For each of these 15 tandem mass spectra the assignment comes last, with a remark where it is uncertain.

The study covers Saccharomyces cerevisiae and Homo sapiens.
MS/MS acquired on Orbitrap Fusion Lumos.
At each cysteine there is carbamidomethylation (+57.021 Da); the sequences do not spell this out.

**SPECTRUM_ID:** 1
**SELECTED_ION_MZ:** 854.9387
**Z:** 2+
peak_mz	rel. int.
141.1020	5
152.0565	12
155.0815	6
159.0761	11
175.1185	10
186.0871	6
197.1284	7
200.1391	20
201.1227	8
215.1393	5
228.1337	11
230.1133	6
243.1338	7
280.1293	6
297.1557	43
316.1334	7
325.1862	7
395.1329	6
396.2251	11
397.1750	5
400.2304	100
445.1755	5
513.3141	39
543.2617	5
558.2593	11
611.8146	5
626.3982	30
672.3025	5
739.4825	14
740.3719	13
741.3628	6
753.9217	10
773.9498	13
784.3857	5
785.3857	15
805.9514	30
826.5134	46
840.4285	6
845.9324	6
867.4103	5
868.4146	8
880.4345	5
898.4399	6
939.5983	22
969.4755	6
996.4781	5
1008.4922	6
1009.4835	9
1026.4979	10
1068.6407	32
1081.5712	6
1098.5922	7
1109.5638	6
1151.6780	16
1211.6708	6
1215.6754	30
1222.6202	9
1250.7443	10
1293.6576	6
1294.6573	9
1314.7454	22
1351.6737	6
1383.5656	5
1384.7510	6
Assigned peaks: {"y1 +R": 175.1185, "y3 +PQ": 400.2304, "y4 +L": 513.3141, "y5 +L": 626.3982, "y6 +I": 739.4825, "y7 +S": 826.5134, "y8 +L": 939.5983, "y9 +E": 1068.6407, "y10 +M[+15.9949]": 1215.6754, "y11 +V": 1314.7454, "b2 +NL": 228.1337, "b3 +S[+79.9663]": 395.1329, "y10-CH4SO": 1151.6780, "y11-CH4SO": 1250.7443, "b3-H3PO4": 297.1557, "b4-H3PO4": 396.2251, "b5-H3PO4": 543.2617, "b6-H3PO4": 672.3025, "b7-H3PO4": 785.3857, "b10-H3PO4": 1098.5922, "b11-H3PO4": 1211.6708, "a2": 200.1391, "precursor-H3PO4(2+)": 805.9514, "precursor-H2O(2+)": 845.9324, "internal LS": 201.1227, "internal EL-CO": 215.1393, "internal EL": 243.1338}
ID: NLS[+79.9663]VM[+15.9949]ELSILLPQR (99%)

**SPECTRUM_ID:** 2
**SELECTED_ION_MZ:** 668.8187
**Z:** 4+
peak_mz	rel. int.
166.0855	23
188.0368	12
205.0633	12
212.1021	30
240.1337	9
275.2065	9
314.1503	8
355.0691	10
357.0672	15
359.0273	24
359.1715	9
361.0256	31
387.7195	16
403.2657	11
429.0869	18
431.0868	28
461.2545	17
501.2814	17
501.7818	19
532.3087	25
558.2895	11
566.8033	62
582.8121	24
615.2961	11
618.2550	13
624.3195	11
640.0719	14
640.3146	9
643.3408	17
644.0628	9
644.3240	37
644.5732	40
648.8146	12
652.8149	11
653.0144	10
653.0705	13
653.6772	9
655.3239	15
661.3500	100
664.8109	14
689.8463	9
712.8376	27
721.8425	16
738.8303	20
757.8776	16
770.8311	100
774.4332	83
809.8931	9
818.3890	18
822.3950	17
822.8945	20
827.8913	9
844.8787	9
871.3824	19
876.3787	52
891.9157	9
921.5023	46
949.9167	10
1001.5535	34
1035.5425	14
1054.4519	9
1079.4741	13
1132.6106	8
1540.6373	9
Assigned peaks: {"y2 +KK": 275.2065, "y3 +Q": 403.2657, "y4 +E": 532.3087, "y5 +E": 661.3500, "y6 +I": 774.4332, "y6(2+)": 387.7195, "y7 +F": 921.5023, "y7(2+)": 461.2545, "y8 +N": 1035.5425, "y9 +P": 1132.6106, "y9(2+)": 566.8033, "y10(2+) +D": 624.3195, "y13(2+) +ELE": 809.8931, "y16(3+) +PLK": 653.0144, "b2 +GM[+15.9949]": 205.0633, "b9": 1054.4519, "b13": 1540.6373, "b13(2+)": 770.8311, "b15(2+) +PN": 876.3787, "b16(2+) +F": 949.9167, "y5-H2O": 643.3408, "y9-NH3(2+)": 558.2895, "b6-H3PO4": 618.2550, "b13-H3PO4(2+)": 721.8425, "precursor-H3PO4(4+)": 644.3240, "precursor-CH4SO(4+)": 652.8149, "internal PN": 212.1021, "internal PNF": 359.1715, "precursor-H3PO4(4+) 13C": 644.5732, "precursor-CH4SO(4+) 13C": 653.0705}
ID: GM[+15.9949]KESS[+79.9663]PLKELEDPNFIEEQKK (75%) / GM[+15.9949]KES[+79.9663]SPLKELEDPNFIEEQKK (25%)
The peaks do not settle the modification site.

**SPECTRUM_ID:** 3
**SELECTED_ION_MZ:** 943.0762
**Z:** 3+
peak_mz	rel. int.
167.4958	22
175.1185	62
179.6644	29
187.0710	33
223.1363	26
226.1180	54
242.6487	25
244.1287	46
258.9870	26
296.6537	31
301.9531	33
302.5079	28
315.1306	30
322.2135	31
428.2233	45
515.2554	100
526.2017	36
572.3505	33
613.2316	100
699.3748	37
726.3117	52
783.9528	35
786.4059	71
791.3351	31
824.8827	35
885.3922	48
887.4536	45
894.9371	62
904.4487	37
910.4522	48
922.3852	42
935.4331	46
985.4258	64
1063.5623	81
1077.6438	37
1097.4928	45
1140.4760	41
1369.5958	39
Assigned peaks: no assignments
ID: not identified

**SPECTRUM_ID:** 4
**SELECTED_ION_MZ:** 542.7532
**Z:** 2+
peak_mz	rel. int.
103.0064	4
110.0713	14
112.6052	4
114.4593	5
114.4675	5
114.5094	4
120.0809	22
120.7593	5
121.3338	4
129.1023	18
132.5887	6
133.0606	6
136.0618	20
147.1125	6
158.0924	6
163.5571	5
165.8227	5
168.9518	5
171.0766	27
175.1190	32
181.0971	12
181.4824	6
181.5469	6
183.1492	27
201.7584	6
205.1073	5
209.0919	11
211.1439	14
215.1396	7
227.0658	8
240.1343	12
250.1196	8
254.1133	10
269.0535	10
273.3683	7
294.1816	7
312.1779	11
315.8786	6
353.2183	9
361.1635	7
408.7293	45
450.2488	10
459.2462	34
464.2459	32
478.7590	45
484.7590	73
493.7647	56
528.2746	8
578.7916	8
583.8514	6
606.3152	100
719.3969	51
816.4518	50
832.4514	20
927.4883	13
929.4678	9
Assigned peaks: {"y1 +R": 175.1190, "y2 +H": 312.1779, "y3 +F": 459.2462, "y4 +F": 606.3152, "y5 +I": 719.3969, "y6 +P": 816.4518, "y6(2+)": 408.7293, "b2 +ST[+79.9663]": 269.0535, "y1-NH3": 158.0924, "y7-H3PO4(2+)": 450.2488, "b2-H3PO4": 171.0766, "precursor-H3PO4(2+)": 493.7647, "internal PI-CO": 183.1492, "internal PI": 211.1439, "imm(H)": 110.0713, "imm(F)": 120.0809}
ID: ST[+79.9663]PIFFHR (85%) / S[+79.9663]TPIFFHR (10%)
The peaks do not settle the modification site.

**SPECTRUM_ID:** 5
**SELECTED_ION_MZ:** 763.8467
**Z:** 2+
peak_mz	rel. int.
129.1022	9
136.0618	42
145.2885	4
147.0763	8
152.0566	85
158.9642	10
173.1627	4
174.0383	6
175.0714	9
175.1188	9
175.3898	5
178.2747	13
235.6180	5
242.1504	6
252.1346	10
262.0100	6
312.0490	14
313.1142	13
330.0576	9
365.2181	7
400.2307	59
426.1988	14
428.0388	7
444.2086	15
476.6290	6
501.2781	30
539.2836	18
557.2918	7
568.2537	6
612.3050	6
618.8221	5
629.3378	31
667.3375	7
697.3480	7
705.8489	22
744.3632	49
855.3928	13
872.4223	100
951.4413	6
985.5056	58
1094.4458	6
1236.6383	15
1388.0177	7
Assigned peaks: {"y1 +R": 175.1188, "y3 +PQ": 400.2307, "y4 +T": 501.2781, "y5 +Q": 629.3378, "y6 +D": 744.3632, "y7 +Q": 872.4223, "y8 +L": 985.5056, "b2 +SS": 175.0714, "y5-NH3": 612.3050, "y7-NH3": 855.3928, "b5-H3PO4": 444.2086, "b6-H3PO4": 557.2918, "a2": 147.0763, "internal LQ": 242.1504}
ID: SSSS[+79.9663]LLQDQTPQR (60%) / SSS[+79.9663]SLLQDQTPQR (30%)
The peaks do not settle the modification site.

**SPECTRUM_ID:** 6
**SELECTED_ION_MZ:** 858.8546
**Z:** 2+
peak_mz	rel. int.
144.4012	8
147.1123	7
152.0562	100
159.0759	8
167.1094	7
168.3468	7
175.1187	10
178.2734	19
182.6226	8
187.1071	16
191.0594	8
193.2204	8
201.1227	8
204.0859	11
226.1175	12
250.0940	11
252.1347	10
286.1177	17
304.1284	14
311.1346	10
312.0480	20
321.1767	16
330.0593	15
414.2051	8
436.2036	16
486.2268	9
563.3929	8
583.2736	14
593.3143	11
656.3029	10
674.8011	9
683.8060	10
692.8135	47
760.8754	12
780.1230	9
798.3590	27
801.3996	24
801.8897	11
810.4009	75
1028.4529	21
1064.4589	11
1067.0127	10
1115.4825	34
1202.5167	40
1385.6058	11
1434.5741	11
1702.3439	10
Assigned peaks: {"y1 +K": 147.1123, "y3 +SS": 321.1767, "y4 +D": 436.2036, "y5 +F": 583.2736, "y7 +SQ": 798.3590, "y9 +TE": 1028.4529, "y10 +S": 1115.4825, "y11 +S": 1202.5167, "y13-H3PO4(2+)": 692.8135, "b3-H3PO4": 304.1284}
ID: FSS[+79.9663]LSSTESQFDSSK (55%) / FS[+79.9663]SLSSTESQFDSSK (40%)
The peaks do not settle the modification site.

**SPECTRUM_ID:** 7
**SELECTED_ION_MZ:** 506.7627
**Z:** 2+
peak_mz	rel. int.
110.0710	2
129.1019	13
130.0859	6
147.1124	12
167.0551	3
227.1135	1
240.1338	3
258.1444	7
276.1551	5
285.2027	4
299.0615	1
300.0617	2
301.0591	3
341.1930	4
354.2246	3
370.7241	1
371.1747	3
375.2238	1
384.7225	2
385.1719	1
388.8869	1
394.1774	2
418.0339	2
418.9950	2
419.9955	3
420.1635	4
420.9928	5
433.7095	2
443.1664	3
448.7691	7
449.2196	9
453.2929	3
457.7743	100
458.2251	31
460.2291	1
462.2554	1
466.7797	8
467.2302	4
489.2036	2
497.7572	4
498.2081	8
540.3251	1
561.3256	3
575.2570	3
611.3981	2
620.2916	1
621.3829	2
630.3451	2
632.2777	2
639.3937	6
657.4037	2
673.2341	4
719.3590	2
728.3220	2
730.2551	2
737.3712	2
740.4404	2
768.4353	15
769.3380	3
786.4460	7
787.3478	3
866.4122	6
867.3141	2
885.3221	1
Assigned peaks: {"y1 +K": 147.1124, "y2 +E": 276.1551, "y6": 728.3220, "b2 +KR": 285.2027, "b6": 737.3712, "b7 +E": 866.4122, "b7(2+)": 433.7095, "y1-H2O": 129.1019, "y1-NH3": 130.0859, "y2-H2O": 258.1444, "y6-H3PO4": 630.3451, "y7-H3PO4": 786.4460, "b6-H3PO4": 639.3937, "b6-H2O": 719.3590, "b7-H3PO4": 768.4353, "b7-H3PO4(2+)": 384.7225, "precursor-H3PO4(2+)": 457.7743, "precursor-H2O(2+)": 497.7572}
ID: KRT[+79.9663]ASLEK (65%) / KRTAS[+79.9663]LEK (35%)
The peaks do not settle the modification site.

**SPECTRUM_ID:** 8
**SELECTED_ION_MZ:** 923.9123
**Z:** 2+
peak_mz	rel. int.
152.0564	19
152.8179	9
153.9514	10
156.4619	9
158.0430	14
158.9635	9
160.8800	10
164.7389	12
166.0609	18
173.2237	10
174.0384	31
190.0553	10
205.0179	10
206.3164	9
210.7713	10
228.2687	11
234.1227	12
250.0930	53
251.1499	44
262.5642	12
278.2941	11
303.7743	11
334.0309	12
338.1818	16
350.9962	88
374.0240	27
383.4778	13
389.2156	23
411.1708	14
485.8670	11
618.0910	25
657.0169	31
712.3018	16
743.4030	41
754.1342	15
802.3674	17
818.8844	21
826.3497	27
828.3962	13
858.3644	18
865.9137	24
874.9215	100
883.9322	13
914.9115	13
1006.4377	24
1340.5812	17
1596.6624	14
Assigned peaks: no assignments
ID: none found

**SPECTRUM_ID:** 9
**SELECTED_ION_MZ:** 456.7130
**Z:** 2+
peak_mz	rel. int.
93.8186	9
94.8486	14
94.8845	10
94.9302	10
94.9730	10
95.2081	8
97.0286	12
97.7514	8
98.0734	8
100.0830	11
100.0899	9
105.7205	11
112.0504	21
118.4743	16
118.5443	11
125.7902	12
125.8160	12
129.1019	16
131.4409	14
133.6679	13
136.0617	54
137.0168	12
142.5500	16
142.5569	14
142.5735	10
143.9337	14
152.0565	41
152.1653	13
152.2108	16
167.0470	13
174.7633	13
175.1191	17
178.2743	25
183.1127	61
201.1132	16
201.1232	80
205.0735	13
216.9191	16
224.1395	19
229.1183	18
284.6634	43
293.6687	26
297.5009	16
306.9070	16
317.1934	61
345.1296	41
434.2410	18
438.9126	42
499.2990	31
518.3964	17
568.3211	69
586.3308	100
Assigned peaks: {"y1 +R": 175.1191, "y3 +AA": 317.1934, "b2 +EV": 229.1183, "y5-H3PO4": 499.2990, "y6-H3PO4": 586.3308, "y6-H3PO4(2+)": 293.6687, "a2": 201.1232}
ID: EVSS[+79.9663]IAAR (90%) / EVS[+79.9663]SIAAR (5%)
The peaks do not settle the modification site.

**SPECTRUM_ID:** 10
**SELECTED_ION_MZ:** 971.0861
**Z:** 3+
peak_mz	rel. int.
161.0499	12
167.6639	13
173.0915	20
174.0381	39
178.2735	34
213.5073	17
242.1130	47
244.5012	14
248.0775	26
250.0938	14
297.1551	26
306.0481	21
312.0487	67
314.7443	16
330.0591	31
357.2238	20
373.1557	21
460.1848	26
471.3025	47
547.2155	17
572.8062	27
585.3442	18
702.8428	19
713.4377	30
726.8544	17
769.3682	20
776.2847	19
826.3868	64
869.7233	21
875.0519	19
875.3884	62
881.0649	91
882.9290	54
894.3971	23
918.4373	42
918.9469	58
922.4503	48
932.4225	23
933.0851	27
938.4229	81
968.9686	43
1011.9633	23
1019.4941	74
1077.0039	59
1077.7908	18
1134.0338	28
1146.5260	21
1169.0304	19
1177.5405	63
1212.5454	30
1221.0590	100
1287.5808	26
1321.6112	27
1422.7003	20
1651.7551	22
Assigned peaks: {"y4": 471.3025, "y5 +N": 585.3442, "y6 +K": 713.4377, "y6(2+)": 357.2238, "y10(2+)": 572.8062, "y12 +YD": 1422.7003, "y13(2+) +D": 769.3682, "y14 +N": 1651.7551, "y14(2+)": 826.3868, "y15(2+) +I": 882.9290, "y16(2+) +A": 918.4373, "y17(2+) +T": 968.9686, "y18(2+) +T": 1019.4941, "y19(2+) +D": 1077.0039, "y20(2+) +N": 1134.0338, "y21(2+) +S": 1177.5405, "y22(2+) +S": 1221.0590, "b2 +TA": 173.0915, "y12-H2O(2+)": 702.8428, "y21-NH3(2+)": 1169.0304, "y22-NH3(2+)": 1212.5454, "b3-H3PO4": 242.1130, "b4-H3PO4": 373.1557, "b5-H3PO4": 460.1848, "b6-H3PO4": 547.2155, "b8-H3PO4": 776.2847, "precursor-H3PO4(3+)": 938.4229, "y16(2+) 13C": 918.9469}
ID: TAS[+79.9663]MSSNDTTAINDYDTTNDKNPARK (75%) / T[+79.9663]ASMSSNDTTAINDYDTTNDKNPARK (20%)
The peaks do not settle the modification site.

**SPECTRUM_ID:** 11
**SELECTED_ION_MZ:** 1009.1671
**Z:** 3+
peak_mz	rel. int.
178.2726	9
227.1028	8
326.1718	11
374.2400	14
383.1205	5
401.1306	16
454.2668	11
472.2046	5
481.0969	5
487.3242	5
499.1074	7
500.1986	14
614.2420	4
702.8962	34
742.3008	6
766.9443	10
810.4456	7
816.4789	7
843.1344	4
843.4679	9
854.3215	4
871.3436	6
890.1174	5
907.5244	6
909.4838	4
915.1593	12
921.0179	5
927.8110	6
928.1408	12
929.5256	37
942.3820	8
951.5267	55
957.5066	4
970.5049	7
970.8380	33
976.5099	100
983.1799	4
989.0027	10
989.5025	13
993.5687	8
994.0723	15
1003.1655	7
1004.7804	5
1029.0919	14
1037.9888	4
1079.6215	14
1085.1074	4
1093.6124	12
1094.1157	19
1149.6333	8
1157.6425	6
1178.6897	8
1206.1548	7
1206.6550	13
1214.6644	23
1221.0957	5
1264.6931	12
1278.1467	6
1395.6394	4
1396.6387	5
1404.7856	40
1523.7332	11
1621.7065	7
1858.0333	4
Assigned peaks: {"y3 +NLK": 374.2400, "y4 +I": 487.3242, "y8": 951.5267, "y9 +K": 1079.6215, "y10 +V": 1178.6897, "y12 +PE": 1404.7856, "y12(2+)": 702.8962, "y13(2+) +K": 766.9443, "y14(2+) +V": 816.4789, "y16 +PE": 1858.0333, "y16(2+)": 929.5256, "y17(2+) +K": 993.5687, "y18(2+) +A": 1029.0919, "y19(2+) +E": 1093.6124, "y20(2+) +Q": 1157.6425, "y21(2+) +N": 1214.6644, "y24(3+) +SEV": 915.1593, "b4": 499.1074, "b14": 1621.7065, "b18(2+)": 1037.9888, "y16-NH3(2+)": 921.0179, "y19-NH3(2+)": 1085.1074, "y21-NH3(2+)": 1206.1548, "b4-H3PO4": 401.1306, "b4-H2O": 481.0969, "b5-H3PO4": 500.1986, "b6-H3PO4": 614.2420, "b7-H3PO4": 742.3008, "b8-H3PO4": 871.3436, "b9-H3PO4": 942.3820, "b13-H3PO4": 1395.6394, "b14-H3PO4": 1523.7332, "b18-H3PO4(2+)": 989.0027, "b22-H3PO4(2+)": 1221.0957, "precursor-H3PO4(3+)": 976.5099, "precursor-H2O(3+)": 1003.1655, "internal PE": 227.1028, "internal PEV": 326.1718, "internal KPEV": 454.2668, "b18-H3PO4(2+) 13C": 989.5025, "y17(2+) 13C": 994.0723, "y19(2+) 13C": 1094.1157, "y21-NH3(2+) 13C": 1206.6550, "b13-H3PO4 13C": 1396.6387}
ID: S[+79.9663]DSEVNQEAKPEVKPEVKPETHINLK (85%) / SDS[+79.9663]EVNQEAKPEVKPEVKPETHINLK (15%)
The peaks do not settle the modification site.

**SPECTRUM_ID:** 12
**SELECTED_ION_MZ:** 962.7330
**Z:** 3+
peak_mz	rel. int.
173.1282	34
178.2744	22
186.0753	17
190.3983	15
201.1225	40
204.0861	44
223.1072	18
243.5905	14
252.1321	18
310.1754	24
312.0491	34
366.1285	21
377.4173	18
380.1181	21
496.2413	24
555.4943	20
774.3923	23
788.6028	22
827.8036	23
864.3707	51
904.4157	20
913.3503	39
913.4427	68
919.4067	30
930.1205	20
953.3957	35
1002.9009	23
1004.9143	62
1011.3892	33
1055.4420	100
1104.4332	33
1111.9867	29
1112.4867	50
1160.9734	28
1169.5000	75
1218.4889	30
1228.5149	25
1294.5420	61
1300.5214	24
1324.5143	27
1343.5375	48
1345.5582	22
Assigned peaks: no assignments
ID: unknown

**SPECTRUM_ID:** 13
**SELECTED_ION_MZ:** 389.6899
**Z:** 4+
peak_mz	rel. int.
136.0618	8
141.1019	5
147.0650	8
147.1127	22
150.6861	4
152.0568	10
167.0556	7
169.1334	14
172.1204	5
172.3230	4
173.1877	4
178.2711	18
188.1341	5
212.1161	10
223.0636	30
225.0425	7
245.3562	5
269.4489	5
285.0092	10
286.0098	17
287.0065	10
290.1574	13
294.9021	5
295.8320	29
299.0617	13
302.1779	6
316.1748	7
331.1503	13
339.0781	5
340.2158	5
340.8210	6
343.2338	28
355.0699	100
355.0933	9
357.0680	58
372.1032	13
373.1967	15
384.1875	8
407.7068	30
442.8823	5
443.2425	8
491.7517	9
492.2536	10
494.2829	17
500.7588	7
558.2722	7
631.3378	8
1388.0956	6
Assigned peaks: {"y1 +K": 147.1127, "y3 +PV": 343.2338, "y3(2+)": 172.1204, "b4": 494.2829, "b5 +H": 631.3378, "b5(2+)": 316.1748, "b6(2+) +N": 373.1967, "b7-H3PO4(2+)": 407.7068, "b9-H3PO4(2+)": 500.7588, "b10-H3PO4(2+)": 558.2722}
ID: SRLHHNS[+79.9663]VSDPVK (80%) / SRLHHNSVS[+79.9663]DPVK (20%)
The peaks do not settle the modification site.

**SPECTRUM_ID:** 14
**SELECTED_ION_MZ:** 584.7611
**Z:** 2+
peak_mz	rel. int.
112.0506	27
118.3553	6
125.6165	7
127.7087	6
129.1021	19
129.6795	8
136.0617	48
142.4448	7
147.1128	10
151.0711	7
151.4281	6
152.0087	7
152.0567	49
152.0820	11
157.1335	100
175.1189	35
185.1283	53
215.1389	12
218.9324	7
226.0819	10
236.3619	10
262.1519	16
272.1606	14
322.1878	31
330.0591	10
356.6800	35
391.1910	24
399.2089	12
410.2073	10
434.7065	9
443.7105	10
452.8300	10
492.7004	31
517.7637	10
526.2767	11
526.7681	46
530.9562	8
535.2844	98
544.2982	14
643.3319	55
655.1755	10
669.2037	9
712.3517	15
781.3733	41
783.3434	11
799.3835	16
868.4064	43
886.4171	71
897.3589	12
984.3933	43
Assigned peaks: {"y1 +R": 175.1189, "y2 +S": 262.1519, "y3 +H": 399.2089, "y5 +PF": 643.3319, "y7 +SS[+79.9663]": 897.3589, "y8 +S": 984.3933, "y8(2+)": 492.7004, "b2 +AI": 185.1283, "b3 +S": 272.1606, "y6-H3PO4": 712.3517, "y6-H3PO4(2+)": 356.6800, "y7-H3PO4": 799.3835, "y8-H3PO4": 886.4171, "y8-H3PO4(2+)": 443.7105, "a2": 157.1335}
ID: AISSS[+79.9663]PFHSR (99%)

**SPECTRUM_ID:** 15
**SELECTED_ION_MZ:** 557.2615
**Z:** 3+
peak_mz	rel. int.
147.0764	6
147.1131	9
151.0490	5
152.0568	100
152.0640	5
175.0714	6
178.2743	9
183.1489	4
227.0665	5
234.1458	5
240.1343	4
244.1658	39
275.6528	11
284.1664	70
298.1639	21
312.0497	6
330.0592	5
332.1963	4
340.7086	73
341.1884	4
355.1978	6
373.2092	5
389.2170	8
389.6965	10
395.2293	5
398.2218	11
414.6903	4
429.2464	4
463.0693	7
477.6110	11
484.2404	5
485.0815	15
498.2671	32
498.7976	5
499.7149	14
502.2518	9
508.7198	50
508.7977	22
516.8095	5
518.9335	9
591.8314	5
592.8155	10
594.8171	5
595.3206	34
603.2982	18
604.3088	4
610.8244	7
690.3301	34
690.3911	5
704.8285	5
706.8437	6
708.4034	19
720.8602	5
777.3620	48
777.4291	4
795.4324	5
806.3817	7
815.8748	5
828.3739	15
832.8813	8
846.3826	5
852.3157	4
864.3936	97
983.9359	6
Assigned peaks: {"y1 +K": 147.1131, "y2 +P": 244.1658, "y3 +E": 373.2092, "y4 +E": 502.2518, "y5 +T": 603.2982, "y6 +S": 690.3301, "y7 +S": 777.3620, "y8 +S": 864.3936, "b4": 429.2464, "b7 +S[+79.9663]PL": 806.3817, "y3-H2O": 355.1978, "y4-H2O": 484.2404, "y8-H2O": 846.3826, "b2-NH3": 240.1343, "b5-H3PO4": 498.2671, "b6-H3PO4": 595.3206, "b6-H3PO4(2+)": 298.1639, "b7-H3PO4": 708.4034, "b8-H3PO4": 795.4324, "b8-H3PO4(2+)": 398.2218, "internal SS-CO": 147.0764, "internal SS": 175.0714, "y5 13C": 604.3088}
ID: KQTAS[+79.9663]PLSSSTEEPK (98%)